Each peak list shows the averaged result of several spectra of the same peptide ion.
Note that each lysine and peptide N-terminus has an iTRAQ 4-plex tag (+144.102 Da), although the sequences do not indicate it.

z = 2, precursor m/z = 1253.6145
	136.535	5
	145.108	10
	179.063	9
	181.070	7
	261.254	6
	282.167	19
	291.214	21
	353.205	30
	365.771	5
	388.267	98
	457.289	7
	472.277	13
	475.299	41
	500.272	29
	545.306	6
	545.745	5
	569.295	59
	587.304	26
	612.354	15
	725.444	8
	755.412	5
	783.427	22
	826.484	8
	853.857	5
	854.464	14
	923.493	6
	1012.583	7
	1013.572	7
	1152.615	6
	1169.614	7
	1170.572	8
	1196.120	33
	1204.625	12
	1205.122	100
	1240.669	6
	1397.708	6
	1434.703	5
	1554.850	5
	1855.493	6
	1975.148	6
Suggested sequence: HAFSPVASVESAS(ph)GETLHSPK
Match probability: 75%
Next best: HAFSPVASVES(ph)ASGETLHSPK (15%)
The fragments leave the site open.
Explained peaks for the first candidate:
145.11 intact tag
282.17 b1
291.21 y1
353.21 b2
388.27 y2
457.29 y3-H2O
472.28 a3
475.30 y3
500.27 b3
569.30 b4-H2O
587.30 b4
612.35 y4
725.44 y5
783.43 b6
826.48 y6
854.46 b7
923.49 b8-H2O
1152.62 y10-H3PO4
1169.61 b10
1204.63 precursor-H3PO4²⁺

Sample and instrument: Source species: Mus musculus. The data were collected using HCD fragmentation.